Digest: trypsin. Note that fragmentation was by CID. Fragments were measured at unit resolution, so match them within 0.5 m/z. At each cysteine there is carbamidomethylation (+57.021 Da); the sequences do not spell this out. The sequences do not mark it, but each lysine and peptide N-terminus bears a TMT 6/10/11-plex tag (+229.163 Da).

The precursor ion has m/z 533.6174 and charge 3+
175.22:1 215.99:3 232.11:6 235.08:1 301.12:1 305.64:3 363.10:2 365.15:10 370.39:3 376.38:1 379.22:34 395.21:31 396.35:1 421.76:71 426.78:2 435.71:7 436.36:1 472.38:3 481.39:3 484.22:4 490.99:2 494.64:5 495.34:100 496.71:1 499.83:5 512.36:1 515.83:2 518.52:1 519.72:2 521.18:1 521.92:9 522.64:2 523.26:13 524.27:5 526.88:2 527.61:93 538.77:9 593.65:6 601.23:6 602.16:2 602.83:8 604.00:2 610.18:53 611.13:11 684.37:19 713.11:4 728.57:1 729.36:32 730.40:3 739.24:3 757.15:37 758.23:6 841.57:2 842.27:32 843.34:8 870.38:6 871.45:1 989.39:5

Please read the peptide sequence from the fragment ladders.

With a charge of 3+, the precursor at m/z 533.6174 amounts to 1597.830 Da as a neutral molecule.

Take water plus a proton (19.018) as the start and read the y series from the C-terminus:
y2 232.11: +213.09 = a gap consistent with G + R, or N + V
y3 395.21: +163.10 = Y
y4 523.26: +128.05 = Q
y5 610.18: +86.92 = S
y6 757.15: +146.97 = F
y7 870.38: +113.23 = L/I
Spacing between the final y ion and MH+: 728.46 = a gap of unknown composition

Stepping through the b ions from the N-terminus, beginning from a proton (1.007):
b2 472.38: +471.37 = a gap consistent with E + L/I, or N + Q, after taking off the terminal +229.16
b3 601.23: +128.85 = E
b4 729.36: +128.13 = Q
b5 842.27: +112.91 = L/I
b6 989.39: +147.12 = F

These steps get as far as [471.37 Da]EQLFSQY[213.09 Da], leaving the gaps open. Mass does not tell L from I, so L stands for either.

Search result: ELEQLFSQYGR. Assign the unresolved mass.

471.37 Da is (tmt)-EL, whose residues add up to 471.290.
213.09 Da is GR, whose residues add up to 213.123.
Whole peptide: calculated 1597.830 Da, measured 1597.830.

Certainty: high
Annotation: y2 at 232.11 | y5++ at 305.64 | b4++ at 365.15 | y6++ at 379.22 | y3 at 395.21 | y3 iso1 at 396.35 | b5++ at 421.76 | y7++ at 435.71 | b2 at 472.38 | b6++ at 495.34 | y8++ at 499.83 | y4 at 523.26 | y4 iso1 at 524.27 | p-H2O+++ at 527.61 | b7++ at 538.77 | b3 at 601.23 | b3 iso1 at 602.16 | b8++ at 602.83 | y5 at 610.18 | y5 iso1 at 611.13 | b9++ at 684.37 | b4 at 729.36 | b4 iso1 at 730.40 | y6-H2O at 739.24 | y6 at 757.15 | y6 iso1 at 758.23 | b5 at 842.27 | b5 iso1 at 843.34 | y7 at 870.38 | y7 iso1 at 871.45 | b6 at 989.39